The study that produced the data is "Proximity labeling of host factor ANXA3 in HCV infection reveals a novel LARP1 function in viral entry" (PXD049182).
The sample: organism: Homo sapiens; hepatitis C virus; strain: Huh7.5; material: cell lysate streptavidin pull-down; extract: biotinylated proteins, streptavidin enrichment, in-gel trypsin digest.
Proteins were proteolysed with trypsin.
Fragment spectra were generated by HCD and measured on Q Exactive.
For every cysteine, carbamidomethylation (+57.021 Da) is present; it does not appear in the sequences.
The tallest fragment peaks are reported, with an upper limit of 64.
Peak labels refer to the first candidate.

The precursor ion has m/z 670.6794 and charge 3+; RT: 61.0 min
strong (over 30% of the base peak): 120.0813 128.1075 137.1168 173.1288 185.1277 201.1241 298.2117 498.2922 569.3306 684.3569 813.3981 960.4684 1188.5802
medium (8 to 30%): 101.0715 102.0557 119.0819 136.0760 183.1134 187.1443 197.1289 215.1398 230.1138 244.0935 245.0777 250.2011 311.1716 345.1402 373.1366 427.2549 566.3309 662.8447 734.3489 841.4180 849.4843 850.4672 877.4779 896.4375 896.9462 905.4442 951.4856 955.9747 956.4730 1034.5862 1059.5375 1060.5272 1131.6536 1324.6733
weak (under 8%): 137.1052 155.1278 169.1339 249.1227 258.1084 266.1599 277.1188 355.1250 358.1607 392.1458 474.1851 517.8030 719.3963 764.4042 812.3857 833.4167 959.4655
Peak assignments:
y1 +R[Label:13C(6)15N(4)]	185.1277
y2 +I	298.2117
y3 +E	427.2549
y4 +A	498.2922
y5 +A	569.3306
y6 +D	684.3569
y7 +E	813.3981
y8 +F	960.4684
y9 +V	1059.5375
y10 +E	1188.5802
y11(2+) +K[Label:13C(6)15N(2)]	662.8447
y12(2+) +L	719.3963
y14(2+) +DE	841.4180
y16(2+) +TQ	955.9747
b2 +VT	201.1241
b8	951.4856
y15-17(2+)	896.9462
b2-18	183.1134
b3-18	311.1716
a2	173.1288
internal-TQ	230.1138
internal-QD	244.0935
internal-DE	245.0777
internal-FE-28	249.1227
internal-LK[Label:13C(6)15N(2)]	250.2011
internal-DAA	258.1084
internal-K[Label:13C(6)15N(2)]E	266.1599
internal-FE	277.1188
internal-TQD	345.1402
internal-QDE-18	355.1250
internal-DEL	358.1607
internal-QDE	373.1366
internal-FED	392.1458
internal-TQDE	474.1851
imm Q	101.0715
imm E	102.0557
imm F	120.0813
y16(2+)+i	956.4730
Rank 1: VTQDELK[Label:13C(6)15N(2)]EVFEDAAEIR[Label:13C(6)15N(4)]
Certainty: near certain
Modifications: a heavy SILAC label on K7 and a heavy SILAC label on R17
Monoisotopic mass: 2009.0072 Da
Error: +4.5 ppm
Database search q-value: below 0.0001
From protein: Nucleolin (NCL, P19338)
Protein positions: 404-420
Observed mass: 2009.016 Da
Residues the ladder does not order: D4-E5